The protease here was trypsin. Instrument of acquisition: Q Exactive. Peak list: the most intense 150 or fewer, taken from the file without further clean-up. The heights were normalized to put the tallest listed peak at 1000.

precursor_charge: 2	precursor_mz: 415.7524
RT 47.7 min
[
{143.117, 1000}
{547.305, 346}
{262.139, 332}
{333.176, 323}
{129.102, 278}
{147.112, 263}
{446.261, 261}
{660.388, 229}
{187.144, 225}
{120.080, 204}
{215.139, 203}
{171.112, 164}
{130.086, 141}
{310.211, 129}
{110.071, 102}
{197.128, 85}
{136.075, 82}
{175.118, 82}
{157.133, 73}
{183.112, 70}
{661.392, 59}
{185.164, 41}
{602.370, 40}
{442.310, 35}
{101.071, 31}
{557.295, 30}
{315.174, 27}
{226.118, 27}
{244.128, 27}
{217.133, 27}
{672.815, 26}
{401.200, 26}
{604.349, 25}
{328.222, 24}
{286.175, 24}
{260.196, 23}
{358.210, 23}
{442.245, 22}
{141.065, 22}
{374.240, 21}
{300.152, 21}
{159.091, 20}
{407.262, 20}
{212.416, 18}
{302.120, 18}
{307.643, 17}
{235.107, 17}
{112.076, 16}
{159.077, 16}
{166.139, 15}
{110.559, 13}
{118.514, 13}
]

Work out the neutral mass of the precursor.
829.490 Da [(m/z − 1.00728) × 2].

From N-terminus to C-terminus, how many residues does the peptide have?
8 residues.

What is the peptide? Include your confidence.
GLLTLADK
Match confidence: very strong

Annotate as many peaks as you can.
y1 at 147.112, y2 at 262.139, y3 at 333.176, y4 at 446.261, y5 at 547.305, y6 at 660.388, b2 at 171.112, y1-H2O at 129.102, y1-NH3 at 130.086, y2-H2O at 244.128, a2 at 143.117, int LT-CO at 187.144, int LT-H2O at 197.128, int LT at 215.139, int TLA at 286.175, int LAD at 300.152, int LLT-H2O at 310.211, int LLT at 328.222, int TLAD at 401.200, y6 13C at 661.392